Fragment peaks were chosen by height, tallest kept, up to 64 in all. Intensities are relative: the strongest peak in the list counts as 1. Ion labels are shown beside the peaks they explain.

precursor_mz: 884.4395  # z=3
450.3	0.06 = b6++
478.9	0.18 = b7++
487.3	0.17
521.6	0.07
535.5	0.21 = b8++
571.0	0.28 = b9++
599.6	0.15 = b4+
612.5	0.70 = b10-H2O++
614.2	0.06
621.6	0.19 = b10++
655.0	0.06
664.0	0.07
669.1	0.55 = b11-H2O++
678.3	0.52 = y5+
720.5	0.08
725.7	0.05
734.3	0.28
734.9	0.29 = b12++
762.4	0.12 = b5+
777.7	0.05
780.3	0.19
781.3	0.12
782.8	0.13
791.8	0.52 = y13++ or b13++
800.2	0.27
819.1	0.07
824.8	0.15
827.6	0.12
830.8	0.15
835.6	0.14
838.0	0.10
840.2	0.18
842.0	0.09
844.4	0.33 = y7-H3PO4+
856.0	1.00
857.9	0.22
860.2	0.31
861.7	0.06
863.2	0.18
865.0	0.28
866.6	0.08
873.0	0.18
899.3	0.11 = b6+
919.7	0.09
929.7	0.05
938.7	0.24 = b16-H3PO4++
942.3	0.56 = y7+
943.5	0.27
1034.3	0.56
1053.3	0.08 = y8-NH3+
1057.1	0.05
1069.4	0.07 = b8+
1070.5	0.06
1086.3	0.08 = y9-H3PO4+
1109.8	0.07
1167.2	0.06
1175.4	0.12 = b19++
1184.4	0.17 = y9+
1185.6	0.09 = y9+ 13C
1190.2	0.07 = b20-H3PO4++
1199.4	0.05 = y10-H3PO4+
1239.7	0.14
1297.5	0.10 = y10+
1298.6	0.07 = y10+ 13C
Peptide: (+229.16)-QGAIYHGLATLLNQPS(+79.97)PM(+15.99)MQR [0.70]; (+229.16)-QGAIYHGLATLLNQPS(+79.97)PMM(+15.99)QR [0.25]
The doubt is over which residue is modified.
Protein: Afadin (AFDN, P55196)
Taxon: Homo sapiens
Measured neutral mass: 2650.297 Da

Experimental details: This one is from Homo sapiens. Sample details: strain: HEK293T; material: cells; extract: phosphopeptide enrichment (Fe-NTA); fraction: 1. Cleaved with trypsin. Recorded with CID fragmentation (instrument: Orbitrap Fusion Lumos). Expect fragment mass errors of up to 0.5 m/z.